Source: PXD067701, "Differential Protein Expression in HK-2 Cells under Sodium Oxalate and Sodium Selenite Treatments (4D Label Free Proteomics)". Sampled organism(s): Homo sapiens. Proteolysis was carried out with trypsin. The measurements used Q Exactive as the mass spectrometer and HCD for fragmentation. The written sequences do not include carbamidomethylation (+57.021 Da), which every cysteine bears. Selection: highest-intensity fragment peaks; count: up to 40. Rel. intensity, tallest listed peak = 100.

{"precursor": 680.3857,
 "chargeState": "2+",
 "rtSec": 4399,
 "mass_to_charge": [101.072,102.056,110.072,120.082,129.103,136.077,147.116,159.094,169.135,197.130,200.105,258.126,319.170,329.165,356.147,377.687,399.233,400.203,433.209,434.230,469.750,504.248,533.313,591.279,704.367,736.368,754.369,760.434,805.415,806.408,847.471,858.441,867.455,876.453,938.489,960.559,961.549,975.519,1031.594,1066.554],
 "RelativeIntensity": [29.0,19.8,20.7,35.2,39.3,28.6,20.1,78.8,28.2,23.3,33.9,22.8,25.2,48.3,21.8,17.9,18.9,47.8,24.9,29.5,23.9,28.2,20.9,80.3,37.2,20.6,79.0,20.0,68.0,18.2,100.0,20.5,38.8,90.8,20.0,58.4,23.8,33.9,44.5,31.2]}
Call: AAWAISNLTISGR
Match probability: 0.99
Next best: none found
Modified residues: none; Theoretical neutral mass: 1358.7306 Da; Precursor mass error: +19.3 ppm; Neutral mass: 1358.757 Da; Peptide ends: one end was not made by the enzyme
Peak annotations:
* 159.094 = imm. W
* 329.165 = b3
* 400.203 = b4
* 533.313 = y5
* 760.434 = y7
* 847.471 = y8
* 960.559 = y9
* 1031.594 = y10